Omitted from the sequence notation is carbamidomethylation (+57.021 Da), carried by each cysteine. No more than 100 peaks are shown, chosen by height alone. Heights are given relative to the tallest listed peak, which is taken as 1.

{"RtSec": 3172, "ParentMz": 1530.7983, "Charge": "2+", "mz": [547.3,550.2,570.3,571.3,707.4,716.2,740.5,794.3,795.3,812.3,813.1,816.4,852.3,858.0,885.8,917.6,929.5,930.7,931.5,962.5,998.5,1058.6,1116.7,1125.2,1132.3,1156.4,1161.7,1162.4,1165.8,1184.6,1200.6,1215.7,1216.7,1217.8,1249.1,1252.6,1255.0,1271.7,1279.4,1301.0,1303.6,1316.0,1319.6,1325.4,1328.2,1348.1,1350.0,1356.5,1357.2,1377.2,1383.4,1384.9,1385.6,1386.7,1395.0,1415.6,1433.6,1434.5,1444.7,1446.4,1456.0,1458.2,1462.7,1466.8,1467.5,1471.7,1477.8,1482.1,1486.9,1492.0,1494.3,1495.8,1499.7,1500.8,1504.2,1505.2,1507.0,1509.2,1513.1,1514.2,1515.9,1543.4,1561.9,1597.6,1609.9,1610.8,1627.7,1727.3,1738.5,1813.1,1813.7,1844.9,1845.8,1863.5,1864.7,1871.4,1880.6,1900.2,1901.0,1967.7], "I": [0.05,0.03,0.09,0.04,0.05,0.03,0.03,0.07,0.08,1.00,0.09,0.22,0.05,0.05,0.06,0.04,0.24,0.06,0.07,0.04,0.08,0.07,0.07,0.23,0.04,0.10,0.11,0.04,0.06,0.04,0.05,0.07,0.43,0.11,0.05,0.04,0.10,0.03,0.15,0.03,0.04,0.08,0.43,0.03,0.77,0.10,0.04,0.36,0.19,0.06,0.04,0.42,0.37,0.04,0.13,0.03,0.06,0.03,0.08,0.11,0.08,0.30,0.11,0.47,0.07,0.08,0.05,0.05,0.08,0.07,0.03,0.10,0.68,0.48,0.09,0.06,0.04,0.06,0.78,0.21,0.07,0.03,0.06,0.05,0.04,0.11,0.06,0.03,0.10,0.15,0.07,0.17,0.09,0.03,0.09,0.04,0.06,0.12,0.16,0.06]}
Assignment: KYGGPPPDSVYSGQQPSVGTEIFVGKIPR
Est. probability: 99%
Runners-up: none close
Elemental formula: C139H214N36O42 | Error: +3.4 ppm | Share of listed intensity explained: 54% | Backbone bonds with an ion: 15 of 28 | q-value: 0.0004 | Protein: Heterogeneous nuclear ribonucleoprotein Q (SYNCRIP, O60506) | Position in protein: 143-171 | Organism: Homo sapiens
Ions assigned:
- y5+, 570.3
- y5+ M+1, 571.3
- b8-H2O+, 794.3
- b8-NH3+, 795.3
- b8+, 812.3
- y7+, 816.4
- y8+, 929.5
- y8+ M+1, 930.7
- b10+, 998.5
- y9+, 1058.6
- y21++, 1125.2
- b11+, 1161.7
- y11+, 1216.7
- y11+ M+1, 1217.8
- y12+, 1316.0
- y25++, 1328.2
- y26++, 1356.5
- y27++ or y13-H2O+, 1384.9
- b14-H2O+, 1415.6
- b14+, 1433.6
- b14+ M+1, 1434.5
- y28++, 1466.8
- y14+, 1499.7
- y14+ M+1, 1500.8
- b15+, 1561.9
- y15-H2O+, 1609.9
- y15-NH3+, 1610.8
- y17+, 1813.1
- b18+, 1844.9
- b18+ M+1, 1845.8
- y18+, 1900.2
- y18+ M+1, 1901.0

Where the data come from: Species of origin: Homo sapiens. The sample: material: cultured cells; health: colorectal cancer; mixed cell lines: SW480 (non-metastatic) and SW620 (metastatic). Digestion enzyme: trypsin. Acquired on LTQ Orbitrap Velos. MS2 resolution: low (0.5 m/z tolerance).